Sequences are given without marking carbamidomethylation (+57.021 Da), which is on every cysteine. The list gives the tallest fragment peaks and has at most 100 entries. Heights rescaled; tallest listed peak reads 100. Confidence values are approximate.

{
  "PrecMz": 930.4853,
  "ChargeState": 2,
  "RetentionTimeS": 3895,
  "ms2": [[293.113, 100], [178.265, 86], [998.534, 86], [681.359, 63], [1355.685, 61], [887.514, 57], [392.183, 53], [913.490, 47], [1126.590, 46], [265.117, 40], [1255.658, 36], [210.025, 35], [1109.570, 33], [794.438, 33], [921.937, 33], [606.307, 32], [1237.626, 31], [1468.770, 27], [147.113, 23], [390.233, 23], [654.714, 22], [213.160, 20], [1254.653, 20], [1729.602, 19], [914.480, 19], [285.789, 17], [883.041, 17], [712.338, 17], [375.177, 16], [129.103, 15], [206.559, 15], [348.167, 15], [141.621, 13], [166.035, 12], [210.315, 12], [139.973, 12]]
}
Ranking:
  EYVLTQQGFIYQGSVK (prob. 90%)
Mods: none | Calculated monoisotopic mass: 1858.9465 Da | Precursor mass error: +5.1 ppm | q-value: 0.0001 | Protein: Protein-glutamine gamma-glutamyltransferase 2 (Tgm2, P21981) | Position in protein: 158-173 | Organism: Mus musculus | Neutral mass: 1858.956 Da
Marked peaks:
293.11 b2
998.53 y9
681.36 y6
1355.69 y12
392.18 b3
1126.59 y10
265.12 a2
1109.57 y10-NH3
794.44 y7
606.31 b5
1237.63 y11-NH3
1468.77 y13
147.11 y1
390.23 y4
213.16 VL internal
1254.65 y11
129.10 y1-H2O

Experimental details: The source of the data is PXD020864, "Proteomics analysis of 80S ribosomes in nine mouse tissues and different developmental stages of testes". Sample: Mus musculus. Conditions of this sample: material: kidney; time: adult; extract: 80S ribosome (monosome) proteins. Proteins were proteolysed with trypsin. Acquisition details: instrument Orbitrap Fusion Lumos, fragmentation HCD.